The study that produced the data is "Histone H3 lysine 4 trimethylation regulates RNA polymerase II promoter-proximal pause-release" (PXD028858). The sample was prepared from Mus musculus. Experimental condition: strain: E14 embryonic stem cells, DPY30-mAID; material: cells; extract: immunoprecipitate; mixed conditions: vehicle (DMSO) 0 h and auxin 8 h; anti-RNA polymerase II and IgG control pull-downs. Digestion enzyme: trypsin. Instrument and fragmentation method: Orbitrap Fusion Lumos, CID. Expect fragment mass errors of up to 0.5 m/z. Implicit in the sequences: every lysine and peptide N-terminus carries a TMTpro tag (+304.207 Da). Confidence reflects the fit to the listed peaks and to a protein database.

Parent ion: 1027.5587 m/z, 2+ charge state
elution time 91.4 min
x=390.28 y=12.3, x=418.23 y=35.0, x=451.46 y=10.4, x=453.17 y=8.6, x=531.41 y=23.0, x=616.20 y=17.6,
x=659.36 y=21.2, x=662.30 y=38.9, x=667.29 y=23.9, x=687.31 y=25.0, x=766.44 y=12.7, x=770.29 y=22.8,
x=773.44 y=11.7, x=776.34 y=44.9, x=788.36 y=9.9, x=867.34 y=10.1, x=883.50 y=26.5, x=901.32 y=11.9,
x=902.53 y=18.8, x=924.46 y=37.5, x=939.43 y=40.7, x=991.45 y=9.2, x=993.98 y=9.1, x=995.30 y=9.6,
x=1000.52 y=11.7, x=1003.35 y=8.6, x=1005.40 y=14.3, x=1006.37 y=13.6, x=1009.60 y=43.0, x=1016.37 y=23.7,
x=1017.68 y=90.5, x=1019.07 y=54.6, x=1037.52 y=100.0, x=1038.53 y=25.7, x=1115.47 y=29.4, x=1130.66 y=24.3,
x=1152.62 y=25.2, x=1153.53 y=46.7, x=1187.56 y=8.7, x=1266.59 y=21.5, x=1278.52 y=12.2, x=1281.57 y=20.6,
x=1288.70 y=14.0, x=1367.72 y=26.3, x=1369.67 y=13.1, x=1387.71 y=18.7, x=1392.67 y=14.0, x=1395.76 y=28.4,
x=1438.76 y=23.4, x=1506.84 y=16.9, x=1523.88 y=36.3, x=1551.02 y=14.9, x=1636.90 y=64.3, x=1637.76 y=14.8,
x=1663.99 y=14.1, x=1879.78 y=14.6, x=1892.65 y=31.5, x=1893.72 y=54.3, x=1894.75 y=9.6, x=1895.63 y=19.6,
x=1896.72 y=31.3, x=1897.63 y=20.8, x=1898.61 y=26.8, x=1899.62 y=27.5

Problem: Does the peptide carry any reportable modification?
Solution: None.

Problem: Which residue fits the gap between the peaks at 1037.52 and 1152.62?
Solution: The gap is 115.10, which matches aspartate (D), residue mass 115.03.

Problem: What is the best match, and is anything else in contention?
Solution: LLQNEDLGTVYLSER
Est. probability: 99%
Other possibilities: -

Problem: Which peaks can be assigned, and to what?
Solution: a1 (390.28), b1 (418.23), b2 (531.41), b3 (659.36), y5 (667.29), y6 (766.44), b4 (773.44), y7 (867.34), b5 (902.53), y8 (924.46), b6-NH3 (1000.52), b6 (1017.68), y9 (1037.52), y9 M+1 (1038.53), b7 (1130.66), y10 (1152.62), b8 (1187.56), y11 (1281.57), b9 (1288.70), b10-H2O (1369.67), b10 (1387.71), y12 (1395.76), y13-NH3 (1506.84), y13 (1523.88), b11 (1551.02), y14 (1636.90), y14 M+1 (1637.76), b12 (1663.99)